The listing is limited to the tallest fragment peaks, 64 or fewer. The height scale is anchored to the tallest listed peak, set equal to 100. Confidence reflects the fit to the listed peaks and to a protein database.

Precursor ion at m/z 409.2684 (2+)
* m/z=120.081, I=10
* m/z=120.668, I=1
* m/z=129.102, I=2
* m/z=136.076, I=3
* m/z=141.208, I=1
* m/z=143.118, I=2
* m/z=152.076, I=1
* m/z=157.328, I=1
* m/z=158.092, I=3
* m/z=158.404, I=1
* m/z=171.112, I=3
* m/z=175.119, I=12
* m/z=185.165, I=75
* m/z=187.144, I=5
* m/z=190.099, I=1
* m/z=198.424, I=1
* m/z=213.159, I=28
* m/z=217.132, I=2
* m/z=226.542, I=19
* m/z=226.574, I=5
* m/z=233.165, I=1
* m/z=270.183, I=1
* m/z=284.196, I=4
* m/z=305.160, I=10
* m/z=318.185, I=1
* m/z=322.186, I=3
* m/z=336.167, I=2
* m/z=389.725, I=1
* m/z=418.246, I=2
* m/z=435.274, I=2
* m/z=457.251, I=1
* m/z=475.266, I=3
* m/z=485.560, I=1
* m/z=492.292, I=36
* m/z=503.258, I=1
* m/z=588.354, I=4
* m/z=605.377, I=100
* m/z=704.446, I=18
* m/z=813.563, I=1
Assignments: [(120.081, "immonium F"), (143.118, "int(IG-CO)"), (158.092, "y1-NH3"), (171.112, "int(IG)"), (175.119, "y1"), (185.165, "a2"), (213.159, "b2"), (270.183, "int(VIG)"), (284.196, "int(IGL)"), (305.160, "y2-NH3"), (322.186, "y2"), (418.246, "y3-NH3"), (435.274, "y3"), (475.266, "y4-NH3"), (492.292, "y4"), (588.354, "y5-NH3"), (605.377, "y5"), (704.446, "y6")]
Proposed sequence: IVIGLFR
Match confidence: 99%
Other candidates: -
PTMs: none; Monoisotopic mass: 816.5222 Da; Precursor mass error: +0.1 ppm; Protein match: 2-oxoacid:ferredoxin oxidoreductase subunit beta (CBS1_03135, A0ABX5QQT6); Location: 245-251; Order not fixed by the main ion series: none

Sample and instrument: Source organism: Fervidobacterium changbaicum. The sample: strain: CBS-1; genome: CP026721. The digest was prepared with trypsin. Data were collected on Orbitrap Exploris 480.